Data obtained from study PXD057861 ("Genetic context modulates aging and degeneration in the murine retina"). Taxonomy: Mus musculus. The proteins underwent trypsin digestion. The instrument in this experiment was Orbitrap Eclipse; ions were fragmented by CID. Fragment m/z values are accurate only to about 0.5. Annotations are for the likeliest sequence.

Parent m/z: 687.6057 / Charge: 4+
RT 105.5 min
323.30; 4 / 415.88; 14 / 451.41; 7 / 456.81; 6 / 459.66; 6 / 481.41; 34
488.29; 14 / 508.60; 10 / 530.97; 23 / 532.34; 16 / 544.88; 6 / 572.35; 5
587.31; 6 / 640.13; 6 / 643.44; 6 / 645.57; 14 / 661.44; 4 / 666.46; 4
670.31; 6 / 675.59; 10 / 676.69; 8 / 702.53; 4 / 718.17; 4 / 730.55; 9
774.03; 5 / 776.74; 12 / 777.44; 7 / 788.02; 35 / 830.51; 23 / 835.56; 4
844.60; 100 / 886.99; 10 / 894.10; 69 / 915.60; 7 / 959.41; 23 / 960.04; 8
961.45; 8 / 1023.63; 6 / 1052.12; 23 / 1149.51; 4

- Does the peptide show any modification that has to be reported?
  Yes, a TMTpro tag on the N-terminus.

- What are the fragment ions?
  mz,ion
459.66,y8(2+)
488.29,y9(2+) +G
544.88,y10(2+) +L
730.55,y13(2+) +EEL
788.02,y14(2+) +D
844.60,y15(2+) +I
894.10,y16(2+) +V
959.41,y17(2+) +M
640.13,y17(3+)
1023.63,y18(2+) +Q
1052.12,y19(2+) +G
532.34,b2 +(tmtpro)-QV
645.57,b3 +L
702.53,b4 +G
415.88,b5(2+) +Q
961.45,b6 +M
530.97,b7(2+) +V
774.03,b11(2+)
886.99,b13(2+) +LL
915.60,b14(2+) +G
835.56,y15-H2O(2+)
481.41,b6(2+) or y13-H2O(3+)
830.51,b5 or b12(2+)

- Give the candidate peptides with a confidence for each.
  (tmtpro)-QVLGQMVIDEELLGDGHSYSPR (prob. 99%)

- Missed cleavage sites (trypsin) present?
  None.

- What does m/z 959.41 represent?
  The ion y17(2+) gives the peak at m/z 959.41; it corresponds to the last 17 residues (MVIDEELLGDGHSYSPR), charge 2+.

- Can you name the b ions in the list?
  b2, b3, b4, b5, b6, b7, b11, b13 and b14.

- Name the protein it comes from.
  Proteasome subunit beta type-4 (Psmb4, P99026), residues 110 to 131.